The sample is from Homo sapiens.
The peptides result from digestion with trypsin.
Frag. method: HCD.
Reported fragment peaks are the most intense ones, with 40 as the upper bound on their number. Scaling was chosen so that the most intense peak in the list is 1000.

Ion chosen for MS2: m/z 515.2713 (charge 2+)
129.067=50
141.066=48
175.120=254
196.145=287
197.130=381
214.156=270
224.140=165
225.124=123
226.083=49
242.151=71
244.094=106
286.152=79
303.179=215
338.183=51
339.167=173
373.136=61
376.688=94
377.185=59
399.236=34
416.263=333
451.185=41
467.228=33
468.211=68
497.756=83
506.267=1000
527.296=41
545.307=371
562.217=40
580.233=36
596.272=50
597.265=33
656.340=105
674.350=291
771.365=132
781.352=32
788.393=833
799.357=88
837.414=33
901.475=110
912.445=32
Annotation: 175.120 -> y1 +R, 303.179 -> y2 +Q, 416.263 -> y3 +L, 545.307 -> y4 +E, 674.350 -> y5 +E, 788.393 -> y6 +N, 901.475 -> y7 +L, 242.151 -> b2 +QL, 286.152 -> y2-NH3, 399.236 -> y3-NH3, 527.296 -> y4-H2O, 656.340 -> y5-H2O, 771.365 -> y6-NH3, 224.140 -> b2-H2O, 225.124 -> b2-NH3, 338.183 -> b3-H2O, 339.167 -> b3-NH3, 467.228 -> b4-H2O, 468.211 -> b4-NH3, 596.272 -> b5-H2O, 837.414 -> b7-H2O, 214.156 -> a2, 506.267 -> p-H2O++, 226.083 -> NE-H2O internal, 244.094 -> NE internal, 373.136 -> NEE internal
ID: QLNEELQR (prob. 99%)
PTMs: none; Theoretical neutral mass: 1028.5251 Da; Precursor mass error: +2.9 ppm; Backbone bonds with an ion: 7 of 7; Protein match: 1-phosphatidylinositol 3-phosphate 5-kinase (PIKFYVE, Q9Y2I7); Position in protein: 95-102; Precursor neutral mass: 1028.528 Da; Order not shown by the fragments: none